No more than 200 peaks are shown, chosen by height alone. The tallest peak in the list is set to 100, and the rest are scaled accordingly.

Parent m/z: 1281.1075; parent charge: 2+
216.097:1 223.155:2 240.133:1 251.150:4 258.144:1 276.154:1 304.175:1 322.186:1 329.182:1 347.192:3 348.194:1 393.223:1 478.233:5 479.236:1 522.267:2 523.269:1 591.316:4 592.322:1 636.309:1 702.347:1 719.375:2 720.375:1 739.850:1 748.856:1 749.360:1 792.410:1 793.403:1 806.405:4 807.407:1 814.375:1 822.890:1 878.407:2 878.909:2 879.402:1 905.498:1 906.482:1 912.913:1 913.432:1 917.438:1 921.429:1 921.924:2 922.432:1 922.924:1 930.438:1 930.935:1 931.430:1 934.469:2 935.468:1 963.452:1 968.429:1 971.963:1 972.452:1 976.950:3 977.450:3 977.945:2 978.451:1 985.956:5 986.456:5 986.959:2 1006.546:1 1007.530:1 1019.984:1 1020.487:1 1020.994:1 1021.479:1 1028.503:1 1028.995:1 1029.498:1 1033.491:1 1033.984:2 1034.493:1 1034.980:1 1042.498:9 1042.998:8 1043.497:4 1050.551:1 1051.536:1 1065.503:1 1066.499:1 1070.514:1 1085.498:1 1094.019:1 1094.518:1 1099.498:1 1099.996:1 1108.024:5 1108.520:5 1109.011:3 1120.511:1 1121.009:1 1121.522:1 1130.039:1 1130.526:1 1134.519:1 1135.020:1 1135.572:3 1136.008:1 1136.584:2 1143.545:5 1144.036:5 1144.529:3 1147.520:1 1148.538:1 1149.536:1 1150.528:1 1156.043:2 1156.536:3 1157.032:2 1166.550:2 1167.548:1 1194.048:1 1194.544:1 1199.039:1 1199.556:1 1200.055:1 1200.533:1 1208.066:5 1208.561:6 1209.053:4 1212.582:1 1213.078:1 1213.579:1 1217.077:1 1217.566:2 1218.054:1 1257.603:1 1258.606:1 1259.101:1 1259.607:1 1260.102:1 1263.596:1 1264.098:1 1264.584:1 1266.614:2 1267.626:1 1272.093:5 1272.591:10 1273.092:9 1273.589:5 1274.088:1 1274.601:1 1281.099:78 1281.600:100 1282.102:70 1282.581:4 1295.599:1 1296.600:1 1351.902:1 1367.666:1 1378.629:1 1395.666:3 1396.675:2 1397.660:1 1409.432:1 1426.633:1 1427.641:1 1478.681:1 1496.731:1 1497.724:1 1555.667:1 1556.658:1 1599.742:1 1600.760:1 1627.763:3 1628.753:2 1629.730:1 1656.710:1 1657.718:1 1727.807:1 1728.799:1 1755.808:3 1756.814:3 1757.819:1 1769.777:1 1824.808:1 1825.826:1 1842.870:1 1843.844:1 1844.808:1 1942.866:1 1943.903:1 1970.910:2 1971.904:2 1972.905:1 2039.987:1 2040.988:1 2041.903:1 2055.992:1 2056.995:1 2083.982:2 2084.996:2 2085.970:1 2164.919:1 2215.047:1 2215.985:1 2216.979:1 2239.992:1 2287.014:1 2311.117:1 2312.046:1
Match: HLAAENRLTEMETMQSQLMAEK
Confidence: 99%
Other possibilities: n/a
Formula: C105H177N31O37S3; Monoisotopic mass: 2560.2084 Da; Share of listed intensity explained: 45%; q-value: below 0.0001; From protein: Myosin-9 (Myh9, Q8VDD5); Position in protein: 861-882; Species: Mus musculus; Observed mass: 2560.200 Da; Order not fixed by the main ion series: none
Fragment matches: 216.10 [internal QS]; 223.16 [a2]; 251.15 [b2]; 258.14 [y2-H2O]; 276.15 [y2]; 304.18 [b3-H2O]; 322.19 [b3]; 329.18 [y3-H2O]; 347.19 [y3]; 348.19 [y3 M+1]; 393.22 [b4]; 478.23 [y4]; 479.24 [y4 M+1]; 522.27 [b5]; 523.27 [b5 M+1]; 591.32 [y5]; 592.32 [y5 M+1]; 636.31 [b6]; 702.35 [y6-NH3]; 719.38 [y6]; 720.38 [y6 M+1]; 739.85 [b13-H2O++]; 748.86 [b13++]; 749.36 [b13++ M+1]; 792.41 [b7]; 806.41 [y7]; 807.41 [y7 M+1]; 814.38 [b14++]; 878.41 [b15++]; 878.91 [b15++ M+1]; 905.50 [b8]; 912.91 [b16-H2O++]; 913.43 [b16-NH3++]; 917.44 [y8-NH3]; 921.92 [b16++]; 922.43 [b16++ M+1]; 934.47 [y8]; 935.47 [y8 M+1]; 963.45 [y16++]; 976.95 [b17-H2O++]; 977.45 [b17-H2O++ M+1]; 977.95 [b17-H2O++ M+2]; 978.45 [b17-H2O++ M+3]; 985.96 [b17++]; 986.46 [b17++ M+1]; 986.96 [b17++ M+2]; 1006.55 [b9]; 1020.49 [y17++]; 1020.99 [y17++ M+1]; 1033.49 [b18-H2O++]; 1033.98 [b18-NH3++]; 1034.49 [b18-NH3++ M+1]; 1042.50 [b18++]; 1043.00 [b18++ M+1]; 1043.50 [b18++ M+2]; 1065.50 [y9]; 1066.50 [y9 M+1]; 1099.50 [b19-NH3++]; 1100.00 [b19-NH3++ M+1]; 1108.02 [b19++]; 1108.52 [b19++ M+1]; 1120.51 [y19++]; 1121.01 [y19++ M+1]; 1134.52 [b20-H2O++]; 1135.02 [b20-H2O++ M+1]; 1135.57 [b10]; 1136.58 [b10 M+1]; 1143.55 [b20++]; 1144.04 [b20++ M+1]; 1144.53 [b20++ M+2]; 1147.52 [y20-NH3++]; 1148.54 [y10-H2O]; 1149.54 [y10-H2O M+1]; 1156.04 [y20++]; 1156.54 [y20++ M+1]; 1157.03 [y20++ M+2]; 1166.55 [y10]; 1167.55 [y10 M+1]; 1199.04 [b21-H2O++]; 1199.56 [b21-NH3++]; 1200.06 [b21-NH3++ M+1]; 1208.07 [b21++]; 1208.56 [b21++ M+1]; 1209.05 [b21++ M+2]; 1212.58 [y21++]; 1213.08 [y21++ M+1]; 1213.58 [y21++ M+2]; 1266.61 [b11]; 1267.63 [b11 M+1]; 1272.09 [prec-H2O++]; 1272.59 [prec-NH3++]; 1273.09 [prec-NH3++ M+1]; 1273.59 [prec-NH3++ M+2]; 1274.09 [prec-NH3++ M+3]; 1295.60 [y11]; 1296.60 [y11 M+1]; 1367.67 [a12]; 1378.63 [b12-NH3]; 1395.67 [b12]; 1396.68 [b12 M+1]; 1426.63 [y12]; 1427.64 [y12 M+1]; 1478.68 [b13-H2O]; 1496.73 [b13]; 1497.72 [b13 M+1]; 1555.67 [y13]; 1556.66 [y13 M+1]; 1627.76 [b14]; 1656.71 [y14]; 1657.72 [y14 M+1]; 1727.81 [a15]; 1728.80 [a15 M+1]; 1755.81 [b15]; 1756.81 [b15 M+1]; 1757.82 [b15 M+2]; 1769.78 [y15]; 1824.81 [b16-H2O]; 1825.83 [b16-NH3]; 1842.87 [b16]; 1970.91 [b17]; 1971.90 [b17 M+1]; 1972.91 [b17 M+2]; 2039.99 [y17]; 2040.99 [y17 M+1]; 2055.99 [a18]; 2057.00 [a18 M+1]; 2083.98 [b18]; 2085.00 [b18 M+1]; 2215.05 [b19]; 2239.99 [y19]; 2311.12 [y20]

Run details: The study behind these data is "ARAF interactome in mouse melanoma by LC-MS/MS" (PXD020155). Sample species: Mus musculus. Recorded for this sample: strain: NRAS-mutated mouse melanoma cells; material: cultured melanoma cells; medium: HAM F-12 with 10% fetal bovine serum; extract: anti-ARAF immunoprecipitation, on-bead tryptic digest. Proteins were proteolysed with trypsin. Acquisition details: instrument Q Exactive HF-X, fragmentation HCD.